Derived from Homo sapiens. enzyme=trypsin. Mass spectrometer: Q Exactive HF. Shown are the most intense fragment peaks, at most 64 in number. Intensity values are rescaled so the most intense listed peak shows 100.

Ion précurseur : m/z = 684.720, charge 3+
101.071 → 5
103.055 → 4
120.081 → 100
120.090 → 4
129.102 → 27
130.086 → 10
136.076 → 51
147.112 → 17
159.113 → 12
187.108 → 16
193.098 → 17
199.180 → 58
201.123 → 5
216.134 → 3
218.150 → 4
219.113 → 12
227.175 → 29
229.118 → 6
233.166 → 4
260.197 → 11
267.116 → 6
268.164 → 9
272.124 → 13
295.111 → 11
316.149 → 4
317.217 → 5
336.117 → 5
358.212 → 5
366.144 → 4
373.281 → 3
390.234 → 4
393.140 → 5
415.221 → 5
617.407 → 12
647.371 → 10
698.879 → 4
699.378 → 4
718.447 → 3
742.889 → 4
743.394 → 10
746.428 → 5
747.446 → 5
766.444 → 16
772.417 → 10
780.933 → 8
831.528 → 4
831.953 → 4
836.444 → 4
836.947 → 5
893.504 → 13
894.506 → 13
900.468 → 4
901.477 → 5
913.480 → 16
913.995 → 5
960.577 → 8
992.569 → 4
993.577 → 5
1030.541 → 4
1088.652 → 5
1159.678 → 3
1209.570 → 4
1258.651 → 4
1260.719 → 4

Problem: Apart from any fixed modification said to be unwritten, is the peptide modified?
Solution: No, nothing to report.

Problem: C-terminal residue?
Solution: Lysine, symbol K.

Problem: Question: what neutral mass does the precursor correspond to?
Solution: Taking the proton mass 1.00728 off the m/z and then multiplying by 3 gives 2051.138 Da.

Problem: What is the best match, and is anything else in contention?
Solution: ILYMAAETAKELTPFLLK - almost certain

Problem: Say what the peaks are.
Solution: 147.112 -> y1, 260.197 -> y2, 373.281 -> y3, 617.407 -> y5, 718.447 -> y6, 831.528 -> y7, 960.577 -> y8, 1088.652 -> y9, 766.444 -> y14++, 831.953 -> y15++, 913.480 -> y16++, 227.175 -> b2, 390.234 -> b3, 129.102 -> y1-H2O, 130.086 -> y1-NH3, 199.180 -> a2, 267.116 -> int YM-CO, 272.124 -> int AAE, 295.111 -> int YM, 358.212 -> int PFL, 366.144 -> int YMA, 120.081 -> imm. F, 136.076 -> imm. Y

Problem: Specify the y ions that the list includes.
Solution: y1, y2, y3, y5, y6, y7, y8, y9, y14, y15 and y16.

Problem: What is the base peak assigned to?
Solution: m/z 120.081 is due to imm. F, that is, the immonium ion of phenylalanine.

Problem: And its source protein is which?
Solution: Glycine N-acyltransferase (GLYAT, Q6IB77), residues 132 to 149.

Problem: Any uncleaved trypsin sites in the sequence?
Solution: After K10; 1 in total.